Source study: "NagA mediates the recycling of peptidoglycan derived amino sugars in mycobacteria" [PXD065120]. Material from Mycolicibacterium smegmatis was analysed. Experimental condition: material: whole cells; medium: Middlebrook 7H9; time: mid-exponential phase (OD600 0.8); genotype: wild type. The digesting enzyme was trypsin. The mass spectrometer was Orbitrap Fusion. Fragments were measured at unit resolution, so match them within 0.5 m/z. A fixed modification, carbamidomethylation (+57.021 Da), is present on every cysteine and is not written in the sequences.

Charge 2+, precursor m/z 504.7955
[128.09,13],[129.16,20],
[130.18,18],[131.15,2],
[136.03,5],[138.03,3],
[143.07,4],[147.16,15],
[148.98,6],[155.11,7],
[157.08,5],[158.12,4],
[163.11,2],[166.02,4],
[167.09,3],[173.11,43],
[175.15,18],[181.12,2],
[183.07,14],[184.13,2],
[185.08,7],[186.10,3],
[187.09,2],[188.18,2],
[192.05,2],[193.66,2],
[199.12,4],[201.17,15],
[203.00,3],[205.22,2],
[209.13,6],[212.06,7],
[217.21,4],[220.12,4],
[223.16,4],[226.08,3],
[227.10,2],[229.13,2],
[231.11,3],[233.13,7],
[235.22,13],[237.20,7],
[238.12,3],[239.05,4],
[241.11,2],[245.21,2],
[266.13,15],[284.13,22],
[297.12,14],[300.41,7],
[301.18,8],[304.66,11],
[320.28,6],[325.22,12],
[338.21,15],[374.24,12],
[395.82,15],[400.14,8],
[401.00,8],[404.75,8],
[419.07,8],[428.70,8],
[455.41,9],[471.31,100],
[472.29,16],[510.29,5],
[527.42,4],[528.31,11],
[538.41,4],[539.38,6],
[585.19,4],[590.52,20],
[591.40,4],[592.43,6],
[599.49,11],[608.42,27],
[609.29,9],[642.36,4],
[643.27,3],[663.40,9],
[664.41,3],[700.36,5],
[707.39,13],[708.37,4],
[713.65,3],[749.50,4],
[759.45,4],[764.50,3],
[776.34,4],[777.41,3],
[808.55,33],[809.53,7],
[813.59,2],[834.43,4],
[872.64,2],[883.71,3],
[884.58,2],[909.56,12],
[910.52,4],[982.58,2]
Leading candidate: VTTVHPGGIK (very strong, 99%)
Modified residues: none | Share of listed intensity explained: 49% | Cleavages seen: 8 of 9 | Protein match: Putative oxidoreductase SadH (MSMEI_4926, I7FJ79) | Position in protein: 182-191 | Protein's organism: Mycolicibacterium smegmatis | Order not shown by the fragments: none
Peak labels: 471.31 -> y5 | 173.11 -> a2 | 808.55 -> y8 | 608.42 -> y6 | 284.13 -> b3-H2O | 129.16 -> y1-H2O | 472.29 -> y5+i | 395.82 -> y8-H2O^2 | 201.17 -> b2 | 147.16 -> y1 | 183.07 -> b2-H2O | 707.39 -> y7 | 374.24 -> y4 | 909.56 -> y9 | 304.66 -> y6^2 | 609.29 -> y6+i | 455.41 -> y9^2 | 404.75 -> y8^2 | 809.53 -> y8+i | 749.50 -> b8 | 708.37 -> y7+i | 538.41 -> b5 | 910.52 -> y9+i